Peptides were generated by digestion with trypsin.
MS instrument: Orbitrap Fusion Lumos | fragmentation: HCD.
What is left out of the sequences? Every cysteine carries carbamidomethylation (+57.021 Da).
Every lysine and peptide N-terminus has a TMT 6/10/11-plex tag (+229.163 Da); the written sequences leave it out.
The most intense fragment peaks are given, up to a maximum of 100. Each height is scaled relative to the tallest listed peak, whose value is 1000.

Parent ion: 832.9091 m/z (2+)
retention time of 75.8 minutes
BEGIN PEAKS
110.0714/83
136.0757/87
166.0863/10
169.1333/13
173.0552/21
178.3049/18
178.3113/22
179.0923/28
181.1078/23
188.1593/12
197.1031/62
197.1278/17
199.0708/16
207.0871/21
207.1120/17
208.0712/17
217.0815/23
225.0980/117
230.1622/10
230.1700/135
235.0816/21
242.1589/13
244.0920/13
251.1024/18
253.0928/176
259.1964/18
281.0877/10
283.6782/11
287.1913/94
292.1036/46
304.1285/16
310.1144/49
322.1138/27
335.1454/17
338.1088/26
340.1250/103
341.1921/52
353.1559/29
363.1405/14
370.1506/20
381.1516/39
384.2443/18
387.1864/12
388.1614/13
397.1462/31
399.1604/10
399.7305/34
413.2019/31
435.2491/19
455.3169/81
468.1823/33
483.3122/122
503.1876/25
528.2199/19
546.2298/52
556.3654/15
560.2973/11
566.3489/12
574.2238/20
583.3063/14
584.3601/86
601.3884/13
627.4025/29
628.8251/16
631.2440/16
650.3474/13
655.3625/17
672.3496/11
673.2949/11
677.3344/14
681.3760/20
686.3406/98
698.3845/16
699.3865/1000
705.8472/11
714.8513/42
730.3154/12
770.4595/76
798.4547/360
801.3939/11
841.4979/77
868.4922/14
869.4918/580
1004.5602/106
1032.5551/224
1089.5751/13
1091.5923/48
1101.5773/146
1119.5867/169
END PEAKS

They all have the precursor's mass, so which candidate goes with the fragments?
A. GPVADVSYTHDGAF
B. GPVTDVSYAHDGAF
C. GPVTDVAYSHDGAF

GPVTDVAYSHDGAF (C).

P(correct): 0.99
Fragment assignments:
y1: 166.0863
y5: 546.2298
b1: 287.1913
b2: 384.2443
b3: 483.3122
b4: 584.3601
b5: 699.3865
b6: 798.4547
b7: 869.4918
b8: 1032.5551
b9: 1119.5867
b10²⁺: 628.8251
b11²⁺: 686.3406
b12²⁺: 714.8513
y5-H2O: 528.2199
b4-H2O: 566.3489
b5-H2O: 681.3760
b9-H2O: 1101.5773
b11-H2O²⁺: 677.3344
b12-H2O²⁺: 705.8472
a1: 259.1964
a3: 455.3169
a4: 556.3654
a6: 770.4595
a7: 841.4979
a8: 1004.5602
a9: 1091.5923
internal PV-CO: 169.1333
internal DG: 173.0552
internal SH-CO: 197.1031
internal PV: 197.1278
internal TD-H2O: 199.0708
internal SH-H2O: 207.0871
internal TD: 217.0815
internal SH: 225.0980
internal DGA: 244.0920
internal YS: 251.1024
internal HD: 253.0928
internal HDG: 310.1144
internal SHD-H2O: 322.1138
internal SHD: 340.1250
internal YSH-H2O: 370.1506
internal HDGA: 381.1516
internal TDVA: 387.1864
internal YSH: 388.1614
internal SHDG: 397.1462
internal PVTD: 413.2019
internal YSHD: 503.1876
internal PVTDVA: 583.3063
immonium H: 110.0714
immonium Y: 136.0757
tag ion: 230.1700